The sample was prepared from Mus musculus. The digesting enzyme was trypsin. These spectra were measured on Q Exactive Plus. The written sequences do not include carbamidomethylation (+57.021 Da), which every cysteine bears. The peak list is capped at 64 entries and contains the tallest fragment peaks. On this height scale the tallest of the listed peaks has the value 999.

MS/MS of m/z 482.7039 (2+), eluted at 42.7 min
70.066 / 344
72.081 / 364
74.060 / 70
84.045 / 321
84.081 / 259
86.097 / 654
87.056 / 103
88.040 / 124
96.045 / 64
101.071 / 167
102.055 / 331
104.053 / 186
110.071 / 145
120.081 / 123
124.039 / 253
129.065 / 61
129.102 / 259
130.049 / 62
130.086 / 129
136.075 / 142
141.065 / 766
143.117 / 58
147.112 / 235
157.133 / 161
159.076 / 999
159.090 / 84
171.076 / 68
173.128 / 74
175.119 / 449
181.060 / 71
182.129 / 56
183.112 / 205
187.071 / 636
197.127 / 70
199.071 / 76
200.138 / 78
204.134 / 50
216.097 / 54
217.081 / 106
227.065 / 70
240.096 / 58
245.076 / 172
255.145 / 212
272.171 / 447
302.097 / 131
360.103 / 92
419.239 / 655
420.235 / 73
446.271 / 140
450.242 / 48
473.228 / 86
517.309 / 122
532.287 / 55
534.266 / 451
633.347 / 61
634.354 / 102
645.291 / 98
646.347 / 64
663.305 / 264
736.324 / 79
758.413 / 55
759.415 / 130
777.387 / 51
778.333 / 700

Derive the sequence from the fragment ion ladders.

The precursor has m/z 482.7039 and charge 2+, which gives a neutral mass of 963.393 Da.

y ladder (C-terminus first), start = water + proton (19.018):
y1 175.119: +156.101 = R
y2 272.171: +97.052 = P
y3 419.239: +147.068 = F
y4 534.266: +115.027 = D
y5 663.305: +129.039 = E
y6 778.333: +115.028 = D
MH+ exceeds the last y ion by 186.07, corresponding to maybe W, or A + D, or E + G; order not shown

From the N-terminus, the b series, with one proton (1.007) as its origin:
b? 187.071: +186.064 = maybe W, or A + D, or E + G; order not shown
b? 302.097: +115.026 = D

Together the steps give [gap 186.064]DEDFPR, with each open stretch written as its mass.

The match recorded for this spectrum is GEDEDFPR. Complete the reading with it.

The gap of 186.064 is GE, calculated 186.064.
Whole peptide: calculated 963.393 Da, measured 963.393.

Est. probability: 99%
Ion assignments:
ion	m/z
imm. P	70.066
imm. E-H2O	84.045
imm. D	88.040
imm. E	102.055
imm. F	120.081
a2	159.076
y1	175.119
b2	187.071
internal-ED-CO	217.081
internal-ED-H2O	227.065
internal-ED	245.076
y2-NH3	255.145
y2	272.171
b3	302.097
internal-DED	360.103
y3	419.239
y4	534.266
y5	663.305
y6	778.333